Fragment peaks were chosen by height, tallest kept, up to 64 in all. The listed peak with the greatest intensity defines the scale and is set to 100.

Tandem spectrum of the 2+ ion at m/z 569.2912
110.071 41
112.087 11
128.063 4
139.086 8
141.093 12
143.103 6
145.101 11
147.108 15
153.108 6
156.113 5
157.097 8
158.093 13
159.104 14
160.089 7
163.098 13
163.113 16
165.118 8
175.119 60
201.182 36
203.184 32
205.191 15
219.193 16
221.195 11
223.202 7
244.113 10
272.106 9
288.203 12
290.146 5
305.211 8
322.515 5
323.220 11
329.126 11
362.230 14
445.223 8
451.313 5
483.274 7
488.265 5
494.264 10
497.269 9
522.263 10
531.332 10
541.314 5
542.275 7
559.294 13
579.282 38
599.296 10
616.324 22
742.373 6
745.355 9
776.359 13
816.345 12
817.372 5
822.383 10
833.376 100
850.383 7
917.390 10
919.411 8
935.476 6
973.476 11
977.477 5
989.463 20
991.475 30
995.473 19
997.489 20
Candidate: [+304.2054]-GC[+57.0215]GPC[+71.0371]LR
Chance of being right: 70%
Precursor neutral mass: 1136.568 Da
Fragment matches: Imm-R-NH3 = 112.087 | y1-NH3 = 158.093 | y1 = 175.119 | y2 = 288.203 | intact tag = 305.211 | int. GPC[+71.0371] = 329.126 | b1 = 362.230 | y3-NH3 = 445.223 | a2 = 494.264 | b2 = 522.263 | y4-NH3 = 542.275 | y4 = 559.294 | b3 = 579.282 | y5-NH3 = 599.296 | y5 = 616.324 | y6 = 776.359 | a5 = 822.383 | b5 = 850.383

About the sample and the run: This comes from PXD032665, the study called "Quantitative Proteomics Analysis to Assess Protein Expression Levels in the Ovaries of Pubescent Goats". Source organism: Capra hircus. Experimental condition: strain: Anhui white goat; material: ovary; itraq mix: prepubertal and pubertal ovaries. For digestion, trypsin was used. The instrument used was Q Exactive HF.